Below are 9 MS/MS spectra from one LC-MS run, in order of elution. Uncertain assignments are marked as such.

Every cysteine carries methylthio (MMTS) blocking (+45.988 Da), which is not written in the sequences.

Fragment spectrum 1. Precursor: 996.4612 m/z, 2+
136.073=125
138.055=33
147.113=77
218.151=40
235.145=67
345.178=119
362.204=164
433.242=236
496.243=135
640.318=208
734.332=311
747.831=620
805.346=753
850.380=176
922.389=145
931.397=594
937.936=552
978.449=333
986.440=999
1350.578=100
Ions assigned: y1 +K = 147.113, y2 +A = 218.151, y4 +DY = 496.243, y8 = 850.380, y9 +Q = 978.449, y12 +NEE = 1350.578, y16^2+ = 937.936, b5 = 640.318, b13^2+ = 747.831, b14^2+ +D = 805.346, b16^2+ +YA = 922.389, prec-H2O^2+ = 986.440
Peptide: DRRPDNEEQPAADDYAK via the M+2 peak
Est. probability: 90%
Formula: C81H124N26O33

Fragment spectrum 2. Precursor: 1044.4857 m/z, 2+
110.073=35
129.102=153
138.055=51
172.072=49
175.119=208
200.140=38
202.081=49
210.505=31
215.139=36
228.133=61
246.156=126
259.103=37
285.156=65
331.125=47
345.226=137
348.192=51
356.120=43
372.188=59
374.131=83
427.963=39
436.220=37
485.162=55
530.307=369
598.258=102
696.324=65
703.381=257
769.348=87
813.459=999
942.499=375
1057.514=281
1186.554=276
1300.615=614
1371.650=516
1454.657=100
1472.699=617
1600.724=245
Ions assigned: y1 +R = 175.119, y2 +A = 246.156, y3 +V = 345.226, y5 +GQ = 530.307, y8 +PSV = 813.459, y9 +E = 942.499, y12 +NED = 1300.615, y13 +A = 1371.650, y14 +T = 1472.699, b3 +IGN = 285.156, b4 +S = 372.188, b9-H2O = 769.348, int(GN) = 172.072, int(QV-CO) = 200.140, int(NS) = 202.081, int(QV) = 228.133, int(GNS) = 259.103, int(SDGA) = 331.125, int(GNSD) = 374.131
Peptide: IGNSDGATANEDEPSVGQVAR via the M+1 peak
Est. probability: 99%
Formula: C83H135N27O36

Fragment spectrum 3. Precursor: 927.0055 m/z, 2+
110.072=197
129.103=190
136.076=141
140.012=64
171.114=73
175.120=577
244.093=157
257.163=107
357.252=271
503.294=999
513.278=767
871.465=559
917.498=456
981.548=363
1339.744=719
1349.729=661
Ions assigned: y1 +R = 175.120, y5 = 503.294, y9 = 871.465, y14 = 1339.744, b4 = 513.278, b9 = 981.548, b13 = 1349.729, y2-NH3 = 257.163, prec-H2O^2+ = 917.498, int(GI) = 171.114, int(QD) = 244.093
Peptide: LRQDGIQAVPVGDSAAVR via the M+1 peak
Est. probability: 60%

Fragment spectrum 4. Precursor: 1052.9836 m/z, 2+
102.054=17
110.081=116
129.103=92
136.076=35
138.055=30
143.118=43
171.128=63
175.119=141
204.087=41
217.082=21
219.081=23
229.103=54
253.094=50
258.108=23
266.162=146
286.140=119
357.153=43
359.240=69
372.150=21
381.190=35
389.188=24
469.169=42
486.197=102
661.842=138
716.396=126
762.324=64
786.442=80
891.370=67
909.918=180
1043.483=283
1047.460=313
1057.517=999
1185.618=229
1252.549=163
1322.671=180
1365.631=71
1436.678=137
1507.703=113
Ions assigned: y1 +R = 175.119, y3 +LA = 359.240, y6 +EVE = 716.396, y9 +PED = 1057.517, y10 +K = 1185.618, y11 +H = 1322.671, y11^2+ = 661.842, y15^2+ = 909.918, b3 +AVD = 286.140, b9 = 1047.460, b5-H2O = 486.197, a2 = 143.118, prec-H2O^2+ = 1043.483, int(MS) = 219.081, int(DH) = 253.094, int(HK) = 266.162, int(DHK) = 381.190, imm E = 102.054, imm Y = 136.076
Peptide: AVDMSYDHKPEDEVELAR via the M+1 peak
Est. probability: 90%
Formula: C89H138N24O33S

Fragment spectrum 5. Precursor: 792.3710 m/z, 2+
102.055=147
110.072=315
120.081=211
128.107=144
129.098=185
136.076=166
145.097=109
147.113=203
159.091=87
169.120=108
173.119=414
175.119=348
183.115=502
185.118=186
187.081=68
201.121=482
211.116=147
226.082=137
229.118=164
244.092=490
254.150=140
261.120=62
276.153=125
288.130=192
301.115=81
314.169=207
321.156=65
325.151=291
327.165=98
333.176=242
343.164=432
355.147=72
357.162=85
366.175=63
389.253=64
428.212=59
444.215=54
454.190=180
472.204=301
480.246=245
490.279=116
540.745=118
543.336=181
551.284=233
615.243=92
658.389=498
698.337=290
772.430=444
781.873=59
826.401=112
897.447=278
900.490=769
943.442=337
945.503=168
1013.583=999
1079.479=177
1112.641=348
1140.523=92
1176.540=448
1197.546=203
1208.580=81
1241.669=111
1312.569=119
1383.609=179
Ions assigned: y1 +K = 147.113, y2 +E = 276.153, y3 +G = 333.176, y4 +F = 480.246, y5 +A = 551.284, y6 +F = 698.337, y7 +Q = 826.401, y8 +A = 897.447, y10 +QD = 1140.523, y11 +G = 1197.546, y12 +N[Deamidated] = 1312.569, y13 +A = 1383.609, b2 +VT = 201.121, b5 +AN[Deamidated]G = 444.215, b2-H2O = 183.115, b3-H2O = 254.150, int(AN[Deamidated]G) = 244.092, int(N[Deamidated]GQ) = 301.115, imm E = 102.055, imm F = 120.081
Peptide: VTAN[Deamidated]GQDAQFAFGEK
Est. probability: 99%
Formula: C69H102N18O25

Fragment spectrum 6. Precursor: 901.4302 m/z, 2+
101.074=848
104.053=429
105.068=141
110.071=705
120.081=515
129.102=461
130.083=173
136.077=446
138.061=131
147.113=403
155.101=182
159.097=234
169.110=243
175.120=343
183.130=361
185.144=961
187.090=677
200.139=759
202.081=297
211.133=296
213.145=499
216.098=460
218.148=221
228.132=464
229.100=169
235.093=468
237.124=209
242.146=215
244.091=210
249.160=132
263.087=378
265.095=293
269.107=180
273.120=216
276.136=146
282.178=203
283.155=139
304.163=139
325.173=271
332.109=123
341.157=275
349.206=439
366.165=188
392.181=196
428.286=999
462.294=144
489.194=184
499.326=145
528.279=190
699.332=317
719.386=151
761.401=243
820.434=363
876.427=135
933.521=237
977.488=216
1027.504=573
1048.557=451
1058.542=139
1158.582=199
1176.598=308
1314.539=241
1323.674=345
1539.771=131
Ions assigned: y1 +K = 147.113, y3 +TT = 349.206, y4 +I = 462.294, y6 +EQ = 719.386, y7 +T = 820.434, y8 +L = 933.521, y9 +D = 1048.557, y10 +Q = 1176.598, y11 +F = 1323.674, b2 +MM = 263.087, y1-H2O = 129.102, y10-H2O = 1158.582, b3-H2O = 332.109, a2 = 235.093, imm M = 104.053, imm F = 120.081
Peptide: MMSQFQDLTEQITTK via the M+1 peak
Est. probability: 99%
Formula: C76H125N19O27S2

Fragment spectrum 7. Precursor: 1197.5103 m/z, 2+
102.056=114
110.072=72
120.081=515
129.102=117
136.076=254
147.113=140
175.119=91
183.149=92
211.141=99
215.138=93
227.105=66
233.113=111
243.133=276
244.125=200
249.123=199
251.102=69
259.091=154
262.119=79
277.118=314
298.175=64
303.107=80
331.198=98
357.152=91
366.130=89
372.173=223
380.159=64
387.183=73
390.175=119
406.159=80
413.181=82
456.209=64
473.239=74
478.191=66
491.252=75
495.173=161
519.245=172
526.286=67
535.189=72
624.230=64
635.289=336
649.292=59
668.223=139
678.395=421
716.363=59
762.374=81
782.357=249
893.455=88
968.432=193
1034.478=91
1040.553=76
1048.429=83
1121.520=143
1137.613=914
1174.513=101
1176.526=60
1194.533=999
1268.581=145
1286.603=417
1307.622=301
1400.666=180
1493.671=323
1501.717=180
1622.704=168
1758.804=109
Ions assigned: y1 +K = 147.113, y5 = 635.289, y6 +F = 782.357, y7 +W = 968.432, y9 +PE = 1194.533, y10 +L = 1307.622, y12 +GE = 1493.671, y13 +E = 1622.704, b2 +YS = 251.102, y1-H2O = 129.102, y3-H2O = 387.183, y9-H2O = 1176.526, b3-H2O = 380.159, b5-NH3 = 624.230, int(PEW) = 413.181, int(SFNE) = 478.191, imm E = 102.056, imm F = 120.081, imm Y = 136.076
Peptide: YSFNEEEGELPEWFTEEEK via the M+2 peak
Est. probability: 90%
Close rivals: YSFN[Deamidated]EEEGELPEWFTEEEK via the M+1 peak (10%)
Deamidation and a 13C precursor both add about 1 Da.
Formula: C108H146N22O40

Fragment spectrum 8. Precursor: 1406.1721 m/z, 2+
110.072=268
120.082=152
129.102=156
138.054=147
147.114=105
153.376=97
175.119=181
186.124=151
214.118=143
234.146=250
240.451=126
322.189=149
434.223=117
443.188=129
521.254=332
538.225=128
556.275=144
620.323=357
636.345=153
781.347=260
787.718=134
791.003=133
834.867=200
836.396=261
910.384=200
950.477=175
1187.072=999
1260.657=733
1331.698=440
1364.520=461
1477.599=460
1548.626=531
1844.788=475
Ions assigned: y1 +K = 147.114, y2 +S = 234.146, y4 +AE = 434.223, y5 +S = 521.254, y6 +V = 620.323, y8 +TD = 836.396, y12 = 1260.657, y13 +A = 1331.698, b3 +IAH = 322.189, b8 = 781.347, b9 +E = 910.384, b13 = 1364.520, b14 +I = 1477.599, b15 +A = 1548.626, y1-H2O = 129.102, imm H = 110.072, imm F = 120.082
Peptide: IAHGGETDEASCFIAPTILTDVSAESK via the M+3 peak
Est. probability: 90%
Formula: C119H190N30O44S2

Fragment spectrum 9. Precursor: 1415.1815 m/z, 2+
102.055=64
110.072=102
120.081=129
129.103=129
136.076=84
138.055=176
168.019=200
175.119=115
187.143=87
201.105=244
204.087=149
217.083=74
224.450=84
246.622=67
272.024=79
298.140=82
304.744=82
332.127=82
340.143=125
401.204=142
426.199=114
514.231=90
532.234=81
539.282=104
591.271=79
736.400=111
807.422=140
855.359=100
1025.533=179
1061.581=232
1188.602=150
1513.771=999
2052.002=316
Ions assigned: y6 = 736.400, y7 +A = 807.422, y9 +AF = 1025.533, y10 +Y = 1188.602, y13 +PEV = 1513.771, b4 = 401.204, b5 +M = 532.234, y1-H2O = 129.103, b5-H2O = 514.231, int(PEA) = 298.140, int(AEM) = 332.127, int(PEAQ) = 426.199, int(PEAQL) = 539.282, imm E = 102.055, imm F = 120.081, imm Y = 136.076
Peptide: TVAEMMNPEAQLPEVYAFAANLYQK via the M+1 peak
Est. probability: 60%
Close rivals: TVAEMMN[Deamidated]PEAQLPEVYAFAANLYQK (20%); TVAEMMNPEAQ[Deamidated]LPEVYAFAANLYQK (5%)
Deamidation and a 13C precursor both add about 1 Da.

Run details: Organism: Gallus gallus. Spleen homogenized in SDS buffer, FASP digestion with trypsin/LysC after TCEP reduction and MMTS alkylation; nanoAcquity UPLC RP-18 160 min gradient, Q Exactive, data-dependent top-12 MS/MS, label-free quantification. Sample conditions: strain: specific-pathogen-free White Leghorn; material: spleen; time: 4 days post-infection. Enzymatic digestion was performed using trypsin. Spectra were acquired on Q Exactive.